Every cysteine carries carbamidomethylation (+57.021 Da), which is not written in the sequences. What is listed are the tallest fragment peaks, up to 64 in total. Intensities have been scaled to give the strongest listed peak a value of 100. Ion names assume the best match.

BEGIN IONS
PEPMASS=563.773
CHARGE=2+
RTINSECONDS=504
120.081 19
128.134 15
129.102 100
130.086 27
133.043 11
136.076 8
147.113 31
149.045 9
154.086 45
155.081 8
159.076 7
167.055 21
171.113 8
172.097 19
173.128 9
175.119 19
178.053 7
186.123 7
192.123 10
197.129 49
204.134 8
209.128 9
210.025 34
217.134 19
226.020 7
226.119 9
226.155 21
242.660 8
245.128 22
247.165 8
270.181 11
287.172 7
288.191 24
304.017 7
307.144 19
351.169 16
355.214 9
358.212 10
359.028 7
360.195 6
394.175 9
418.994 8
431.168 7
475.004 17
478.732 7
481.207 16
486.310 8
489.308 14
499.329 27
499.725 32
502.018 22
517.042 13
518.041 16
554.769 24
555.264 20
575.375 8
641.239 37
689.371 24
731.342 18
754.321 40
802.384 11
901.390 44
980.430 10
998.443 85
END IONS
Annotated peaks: 147.113 y1, 307.144 y2, 394.175 y3, 481.207 y4, 641.239 y5, 754.321 y6, 901.390 y7, 998.443 y8, 499.725 y8 2+, 226.155 b2, 486.310 b4, 980.430 b8, 129.102 y1-H2O, 130.086 y1-NH3, 209.128 b2-NH3, 355.214 b3-H2O, 802.384 b7-H2O, 554.769 parent-H2O 2+, 555.264 parent-NH3 2+, 358.212 int. PFI, 120.081 imm. F, 133.043 imm. C(cam)
Candidate peptides: {"KPFICSSCK": "99%"}
Mods: only the fixed ones | Chemical formula: C48H79N13O14S2 | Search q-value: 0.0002 | Source protein: Zinc finger protein 840 (ZNF840P, A6NDX5) | Residues: 575-583 | Species: Homo sapiens | Observed mass: 1125.531 Da | Order not shown by the fragments: none

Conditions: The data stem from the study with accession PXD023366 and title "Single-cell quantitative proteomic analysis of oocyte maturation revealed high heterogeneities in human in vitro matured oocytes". The sample was taken from Homo sapiens. Single-cell label-free proteomics compared human oocytes at the germinal vesicle (immature) stage with metaphase II oocytes matured in vitro or in vivo, to describe protein changes during maturation and heterogeneity of in vitro matured oocytes. Several oocytes were often taken from the same donor. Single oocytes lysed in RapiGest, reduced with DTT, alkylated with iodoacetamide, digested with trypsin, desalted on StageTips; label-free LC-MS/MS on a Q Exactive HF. Experimental condition: material: oocyte (single cell); time: metaphase II; treatment: in vitro maturation. Peptides were generated by digestion with trypsin. MS2 spectra: HCD, acquired on Q Exactive HF.